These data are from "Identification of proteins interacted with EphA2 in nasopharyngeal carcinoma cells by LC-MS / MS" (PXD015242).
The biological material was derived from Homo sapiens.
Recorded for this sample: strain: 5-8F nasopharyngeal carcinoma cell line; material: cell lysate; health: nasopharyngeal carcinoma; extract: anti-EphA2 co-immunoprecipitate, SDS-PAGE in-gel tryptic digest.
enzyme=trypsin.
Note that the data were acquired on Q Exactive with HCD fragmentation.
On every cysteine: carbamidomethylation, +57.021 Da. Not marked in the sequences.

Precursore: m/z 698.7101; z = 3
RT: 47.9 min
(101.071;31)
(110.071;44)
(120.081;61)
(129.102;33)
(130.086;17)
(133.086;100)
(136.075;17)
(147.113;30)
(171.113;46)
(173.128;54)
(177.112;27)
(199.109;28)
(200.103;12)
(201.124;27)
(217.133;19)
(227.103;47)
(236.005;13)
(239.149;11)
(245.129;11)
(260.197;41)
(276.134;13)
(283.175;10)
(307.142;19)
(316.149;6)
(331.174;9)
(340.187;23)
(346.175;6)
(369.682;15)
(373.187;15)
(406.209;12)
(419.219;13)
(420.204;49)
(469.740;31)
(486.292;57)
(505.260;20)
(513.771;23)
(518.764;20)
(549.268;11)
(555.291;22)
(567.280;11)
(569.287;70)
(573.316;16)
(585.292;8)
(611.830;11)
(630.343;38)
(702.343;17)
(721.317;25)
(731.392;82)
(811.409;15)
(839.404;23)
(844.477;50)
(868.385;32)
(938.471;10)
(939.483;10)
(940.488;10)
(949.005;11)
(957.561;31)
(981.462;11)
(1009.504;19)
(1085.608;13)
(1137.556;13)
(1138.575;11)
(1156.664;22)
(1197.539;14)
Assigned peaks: 938.471 y8; 1009.504 y9; 1137.556 y10; 1085.608 b9; 585.292 b5-NH3; 101.071 a1; 120.081 imm(F); 136.075 imm(Y)
Sequence: QLVFNEILQAAYQLMVDV
ID confidence: very low, 25%
Other contenders: GLVCM[Oxidation]VCGGALATLKVSTIK (very low, 10%); something else (medium, 65%)
Neutral mass: 2093.108 Da